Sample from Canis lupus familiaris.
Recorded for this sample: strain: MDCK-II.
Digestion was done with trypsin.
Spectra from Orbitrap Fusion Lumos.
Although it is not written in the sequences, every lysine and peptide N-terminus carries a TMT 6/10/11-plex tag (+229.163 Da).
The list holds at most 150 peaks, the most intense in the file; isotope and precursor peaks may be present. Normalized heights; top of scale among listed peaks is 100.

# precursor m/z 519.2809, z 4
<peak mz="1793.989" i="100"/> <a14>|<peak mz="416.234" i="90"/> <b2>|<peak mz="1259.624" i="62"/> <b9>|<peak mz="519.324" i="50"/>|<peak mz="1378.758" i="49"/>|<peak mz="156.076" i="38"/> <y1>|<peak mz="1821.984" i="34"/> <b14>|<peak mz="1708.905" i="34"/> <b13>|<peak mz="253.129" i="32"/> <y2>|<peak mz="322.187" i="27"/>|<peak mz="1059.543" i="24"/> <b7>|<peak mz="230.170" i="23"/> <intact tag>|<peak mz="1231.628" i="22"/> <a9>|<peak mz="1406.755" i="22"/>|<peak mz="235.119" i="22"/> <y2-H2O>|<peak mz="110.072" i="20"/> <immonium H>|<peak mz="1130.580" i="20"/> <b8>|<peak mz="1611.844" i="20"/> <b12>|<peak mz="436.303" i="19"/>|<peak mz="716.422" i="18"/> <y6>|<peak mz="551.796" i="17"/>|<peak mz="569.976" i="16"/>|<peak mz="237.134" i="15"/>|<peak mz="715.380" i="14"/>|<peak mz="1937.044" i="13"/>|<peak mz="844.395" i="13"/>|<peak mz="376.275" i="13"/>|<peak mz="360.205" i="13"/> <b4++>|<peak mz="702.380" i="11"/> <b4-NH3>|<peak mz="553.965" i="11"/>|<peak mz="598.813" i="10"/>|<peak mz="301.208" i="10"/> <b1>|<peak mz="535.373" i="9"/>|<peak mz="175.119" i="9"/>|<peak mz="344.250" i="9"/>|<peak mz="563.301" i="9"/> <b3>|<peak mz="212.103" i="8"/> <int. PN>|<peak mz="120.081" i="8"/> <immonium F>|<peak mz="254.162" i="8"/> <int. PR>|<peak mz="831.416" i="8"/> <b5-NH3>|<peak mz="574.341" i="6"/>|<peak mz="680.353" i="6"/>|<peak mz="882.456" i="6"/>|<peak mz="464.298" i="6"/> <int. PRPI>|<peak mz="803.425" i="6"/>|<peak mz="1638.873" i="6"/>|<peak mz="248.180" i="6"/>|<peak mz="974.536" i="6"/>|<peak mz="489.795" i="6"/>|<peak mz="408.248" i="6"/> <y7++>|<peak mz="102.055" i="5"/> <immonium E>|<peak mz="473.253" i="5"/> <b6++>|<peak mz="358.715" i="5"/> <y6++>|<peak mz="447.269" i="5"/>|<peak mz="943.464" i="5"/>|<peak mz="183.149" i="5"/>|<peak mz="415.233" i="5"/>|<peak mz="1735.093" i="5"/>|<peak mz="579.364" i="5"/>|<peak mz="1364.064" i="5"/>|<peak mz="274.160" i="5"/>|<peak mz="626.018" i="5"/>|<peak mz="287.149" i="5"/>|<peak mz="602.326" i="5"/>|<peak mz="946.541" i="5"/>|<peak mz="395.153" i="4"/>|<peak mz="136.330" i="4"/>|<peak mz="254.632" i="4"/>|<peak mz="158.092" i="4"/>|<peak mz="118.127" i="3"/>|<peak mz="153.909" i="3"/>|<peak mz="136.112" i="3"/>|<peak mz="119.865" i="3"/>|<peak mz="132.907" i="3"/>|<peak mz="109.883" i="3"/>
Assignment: ADFREPNAEVPRPIPH, 99%
Elemental formula: C90[13C]4H145N26[15N]O26
Calculated mass: 2073.0959 Da
Intensity explained: 59%
Bond coverage: 13 of 15
Protein match: OCIA domain-containing protein 1 (OCIAD1, A0A8C0SG06)
Protein's organism: Canis lupus
Precursor neutral mass: 2073.094 Da
Order not shown by the fragments: E5-P6, P11-R12